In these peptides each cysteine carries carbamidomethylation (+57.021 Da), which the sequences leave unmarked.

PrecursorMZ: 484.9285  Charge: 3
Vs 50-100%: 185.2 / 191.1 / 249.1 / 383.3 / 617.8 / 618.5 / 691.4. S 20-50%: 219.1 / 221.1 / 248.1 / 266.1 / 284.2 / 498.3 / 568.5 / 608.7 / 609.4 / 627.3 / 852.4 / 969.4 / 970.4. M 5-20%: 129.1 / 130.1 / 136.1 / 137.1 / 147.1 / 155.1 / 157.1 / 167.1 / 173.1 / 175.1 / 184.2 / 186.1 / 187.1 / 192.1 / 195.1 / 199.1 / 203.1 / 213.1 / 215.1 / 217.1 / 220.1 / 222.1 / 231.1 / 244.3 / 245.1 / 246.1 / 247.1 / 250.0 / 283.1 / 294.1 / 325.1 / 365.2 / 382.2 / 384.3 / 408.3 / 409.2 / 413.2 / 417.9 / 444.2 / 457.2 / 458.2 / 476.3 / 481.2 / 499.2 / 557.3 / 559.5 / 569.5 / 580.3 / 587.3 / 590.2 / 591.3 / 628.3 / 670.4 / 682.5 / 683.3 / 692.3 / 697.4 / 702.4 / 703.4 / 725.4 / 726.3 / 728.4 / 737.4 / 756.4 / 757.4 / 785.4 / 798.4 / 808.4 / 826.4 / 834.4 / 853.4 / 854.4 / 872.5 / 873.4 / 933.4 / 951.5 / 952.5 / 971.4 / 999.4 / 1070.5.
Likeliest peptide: AFVR(+10.01)PSGTEDVVR(+10.01)
Posterior probability: 0.99
Formula: C50[13C]12H101N11[15N]8O20
Precursor mass error: +0.1 ppm
Intensity explained: 49%
Backbone bonds with an ion: 12 of 12
Species: Homo sapiens
Order not fixed by the main ion series: none
Peak identities:
| m/z | ion |
|---|---|
| 185.2 | y1+ |
| 284.2 | y2+ |
| 383.3 | y3+ |
| 498.3 | y4+ |
| 627.3 | y5+ |
| 728.4 | y6+ |
| 785.4 | y7+ |
| 872.5 | y8+ |
| 969.4 | y9+ |
| 568.5 | y10++ |
| 617.8 | y11++ |
| 691.4 | y12++ |
| 219.1 | b2+ |
| 725.4 | b7+ |
| 826.4 | b8+ |
| 1070.5 | b10+ |
| 167.1 | y1-H2O+ |
| 266.1 | y2-H2O+ |
| 481.2 | y4-NH3+ |
| 951.5 | y9-H2O+ |
| 808.4 | b8-H2O+ |
| 191.1 | a2+ |
| 384.3 | y3+ 13C |
| 499.2 | y4+ 13C |
| 628.3 | y5+ 13C |
| 726.3 | b7+ 13C |
| 873.4 | y8+ 13C |
| 952.5 | y9-H2O+ 13C |
| 970.4 | y9+ 13C |

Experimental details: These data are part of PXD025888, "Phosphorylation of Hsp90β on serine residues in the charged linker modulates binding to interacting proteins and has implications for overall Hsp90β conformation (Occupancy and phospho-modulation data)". Sampled organism(s): Homo sapiens. Measurements were performed with Orbitrap Fusion as the instrument. Expect fragment mass errors of up to 0.5 m/z.